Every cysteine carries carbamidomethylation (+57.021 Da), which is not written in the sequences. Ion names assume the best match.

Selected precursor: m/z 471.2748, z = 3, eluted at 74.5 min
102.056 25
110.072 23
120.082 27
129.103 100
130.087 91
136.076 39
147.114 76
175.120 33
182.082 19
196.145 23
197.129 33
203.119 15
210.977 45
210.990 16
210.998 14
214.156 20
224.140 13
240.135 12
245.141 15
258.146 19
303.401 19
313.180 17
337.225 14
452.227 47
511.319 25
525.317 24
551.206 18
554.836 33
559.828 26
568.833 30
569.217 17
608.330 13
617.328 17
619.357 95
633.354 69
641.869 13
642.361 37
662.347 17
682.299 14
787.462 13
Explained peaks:
mz,ion
147.114,y1 +K
787.462,y7
313.180,b5^2
525.317,b9^2
568.833,b10^2 +S
633.354,b11^2 +E
129.103,y1-H2O
130.087,y1-NH3
258.146,y2-H2O
452.227,b4-NH3
608.330,b5-NH3
559.828,b10-H2O^2
102.056,immonium E
Ranked matches:
1) [Formyl]-GRLNRPLTLSEK | 0.30
Neutral mass: 1410.803 Da

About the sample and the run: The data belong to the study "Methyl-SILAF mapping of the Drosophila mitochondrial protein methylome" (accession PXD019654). The analysed material came from Drosophila melanogaster. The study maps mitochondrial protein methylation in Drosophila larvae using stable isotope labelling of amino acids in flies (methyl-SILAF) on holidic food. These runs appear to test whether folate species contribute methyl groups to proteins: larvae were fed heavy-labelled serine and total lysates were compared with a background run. Proteins were proteolysed with trypsin. Dissociation method: HCD.